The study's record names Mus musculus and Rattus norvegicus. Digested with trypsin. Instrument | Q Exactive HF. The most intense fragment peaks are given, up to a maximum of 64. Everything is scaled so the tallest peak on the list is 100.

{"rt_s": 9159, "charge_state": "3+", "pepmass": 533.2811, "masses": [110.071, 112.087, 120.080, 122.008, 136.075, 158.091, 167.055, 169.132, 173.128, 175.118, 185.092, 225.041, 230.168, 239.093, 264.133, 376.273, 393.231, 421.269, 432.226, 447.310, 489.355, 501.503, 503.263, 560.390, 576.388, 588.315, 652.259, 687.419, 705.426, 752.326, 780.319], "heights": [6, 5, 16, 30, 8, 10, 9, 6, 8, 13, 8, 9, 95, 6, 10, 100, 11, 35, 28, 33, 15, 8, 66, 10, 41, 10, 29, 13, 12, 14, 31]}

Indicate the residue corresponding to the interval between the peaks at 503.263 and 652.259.
The spacing of 148.996 matches cysteine (C) with methylthio (MMTS) blocking, whose residue mass is 148.997.

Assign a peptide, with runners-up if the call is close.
{"(tmt)-DSAC(mmts)QLESLK(tmt)": "near certain, 99%"}

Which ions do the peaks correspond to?
* 230.168 = tag ion
* 376.273 = y1
* 432.226 = b2
* 489.355 = y2
* 503.263 = b3
* 576.388 = y3
* 652.259 = b4
* 687.419 = y4-H2O
* 705.426 = y4
* 752.326 = a5
* 780.319 = b5

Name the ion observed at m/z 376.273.
The identity of the m/z 376.273 peak is y1: the last residue (K), charge 1+.

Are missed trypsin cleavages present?
Count: 0.